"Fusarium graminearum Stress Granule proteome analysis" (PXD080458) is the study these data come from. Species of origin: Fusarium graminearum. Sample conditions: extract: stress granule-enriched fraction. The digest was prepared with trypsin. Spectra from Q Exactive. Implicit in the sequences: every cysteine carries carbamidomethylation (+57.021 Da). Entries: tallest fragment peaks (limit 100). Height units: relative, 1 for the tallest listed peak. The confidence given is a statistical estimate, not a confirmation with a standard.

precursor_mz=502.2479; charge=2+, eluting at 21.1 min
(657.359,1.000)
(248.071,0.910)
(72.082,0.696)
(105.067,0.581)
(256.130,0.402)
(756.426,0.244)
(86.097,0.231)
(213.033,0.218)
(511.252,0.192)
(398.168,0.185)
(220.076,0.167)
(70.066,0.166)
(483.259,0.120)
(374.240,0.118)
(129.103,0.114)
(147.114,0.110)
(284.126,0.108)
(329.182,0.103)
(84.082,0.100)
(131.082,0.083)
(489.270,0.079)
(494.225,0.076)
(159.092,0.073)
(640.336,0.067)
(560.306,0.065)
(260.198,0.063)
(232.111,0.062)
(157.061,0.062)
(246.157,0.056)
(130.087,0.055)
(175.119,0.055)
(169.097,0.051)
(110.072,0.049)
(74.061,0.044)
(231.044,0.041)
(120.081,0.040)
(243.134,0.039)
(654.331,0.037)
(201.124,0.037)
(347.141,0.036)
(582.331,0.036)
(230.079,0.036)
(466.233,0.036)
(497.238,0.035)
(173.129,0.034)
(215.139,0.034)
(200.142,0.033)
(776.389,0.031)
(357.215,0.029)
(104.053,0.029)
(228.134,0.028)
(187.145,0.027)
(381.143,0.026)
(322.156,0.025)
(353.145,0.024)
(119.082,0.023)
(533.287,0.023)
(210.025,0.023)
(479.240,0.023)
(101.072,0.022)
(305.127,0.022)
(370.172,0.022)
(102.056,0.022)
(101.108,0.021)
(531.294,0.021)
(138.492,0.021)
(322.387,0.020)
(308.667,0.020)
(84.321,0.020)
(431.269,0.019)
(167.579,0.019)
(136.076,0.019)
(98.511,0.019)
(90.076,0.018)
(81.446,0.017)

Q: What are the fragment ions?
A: y1 (147.114); y2 (260.198); y3 (374.240); y4 (489.270); y5 (560.306); y6 (657.359); y6 2+ (329.182); y7 (756.426); b2 (248.071); b3 (347.141); y1-H2O (129.103); y1-NH3 (130.087); y3-NH3 (357.215); y6-NH3 (640.336); a2 (220.076); int(PA) (169.097); int(NL-CO) (200.142); int(NL) (228.134); int(DN) (230.079); int(PAD) (284.126); int(PADN) (398.168); int(PADNL) (511.252); P immonium (70.066); V immonium (72.082); K-NH3 immonium (84.082); L/I immonium (86.097); K immonium (101.108)

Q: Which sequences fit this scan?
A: SCVPADNLK [99%]